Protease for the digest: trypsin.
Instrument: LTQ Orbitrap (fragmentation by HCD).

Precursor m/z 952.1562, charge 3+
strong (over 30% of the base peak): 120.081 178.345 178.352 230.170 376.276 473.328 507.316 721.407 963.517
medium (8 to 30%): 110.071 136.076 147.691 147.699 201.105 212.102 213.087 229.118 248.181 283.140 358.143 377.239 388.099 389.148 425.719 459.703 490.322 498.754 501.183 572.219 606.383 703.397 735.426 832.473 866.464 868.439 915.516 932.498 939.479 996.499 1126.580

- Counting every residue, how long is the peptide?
  The peptide has 22 residues.

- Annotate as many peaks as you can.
  376.28 -> y1 +K(+229.16), 507.32 -> y2 +M, 606.38 -> y3 +V, 735.43 -> y4 +E, 866.46 -> y5 +M, 963.52 -> y6 +P, 1126.58 -> y7 +Y, 377.24 -> b1 +(+229.16)-F, 490.32 -> b2 +I, 721.41 -> b5 +SGS, 868.44 -> b6 +M(+15.99), 939.48 -> b7 +A, 996.50 -> b8 +G, 703.40 -> b5-H2O, 932.50 -> b8-CH4SO, 229.12 -> EV internal, 358.14 -> PME internal, 120.08 -> imm(F), 136.08 -> imm(Y), 230.17 -> whole tag

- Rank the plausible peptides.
  (+229.16)-FISGSM(+15.99)AGATAQTFIYPMEVMK(+229.16)
ID confidence: 0.99

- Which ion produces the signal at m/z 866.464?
  m/z 866.464 corresponds to y5, i.e. the last 5 residues (MEVMK), charge 1+.

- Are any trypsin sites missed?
  No.